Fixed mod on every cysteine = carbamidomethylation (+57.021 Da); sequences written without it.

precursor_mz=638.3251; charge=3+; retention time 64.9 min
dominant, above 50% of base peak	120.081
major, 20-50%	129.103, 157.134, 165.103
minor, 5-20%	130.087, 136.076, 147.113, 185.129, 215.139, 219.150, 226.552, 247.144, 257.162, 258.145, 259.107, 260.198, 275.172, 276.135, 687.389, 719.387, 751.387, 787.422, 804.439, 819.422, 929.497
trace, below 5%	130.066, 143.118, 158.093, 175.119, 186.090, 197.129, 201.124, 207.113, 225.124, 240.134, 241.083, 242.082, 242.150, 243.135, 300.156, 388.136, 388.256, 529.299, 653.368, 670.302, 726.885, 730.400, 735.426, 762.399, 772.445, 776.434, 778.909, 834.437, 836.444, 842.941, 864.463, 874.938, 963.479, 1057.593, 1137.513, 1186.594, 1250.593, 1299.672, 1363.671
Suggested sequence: FQNAM[Oxidation]GELRDFSLIQK
Conf.: very high, 99%
Could also be: none
Mods: oxidation on M5; Chemical formula: C84H133N23O26S; Theoretical neutral mass: 1911.9513 Da; Precursor mass error: +1.1 ppm; Matched intensity: 49%; Bonds covered: 7 of 15; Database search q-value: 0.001; Protein: Large ribosomal subunit protein uL29 (rpmC, H9UD89); Location: 30-45; Stretches of unproven order: F1-Q2, G6-L13
Labelled peaks: y1+ = 147.113 | y2+ = 275.172 | y3+ = 388.256 | y11++ = 653.368 | y12++ = 726.885 | y13++ = 762.399 | y14++ = 819.422 | b2+ = 276.135 | y1-H2O+ = 129.103 | y1-NH3+ = 130.087 | y2-H2O+ = 257.162 | y2-NH3+ = 258.145 | y13-CH4SO++ = 730.400 | y14-CH4SO++ = 787.422 | b2-NH3+ = 259.107 | b15-H2O++ = 874.938 | internal GEL = 300.156 | immonium F = 120.081

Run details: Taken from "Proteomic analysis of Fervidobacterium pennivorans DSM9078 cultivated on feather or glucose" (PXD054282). Derived from Fervidobacterium pennivorans DSM 9078. Sample conditions: strain: DSM 9078; genome: CP003260. The peptides result from digestion with trypsin. The experiment used Orbitrap Exploris 480 as its mass spectrometer.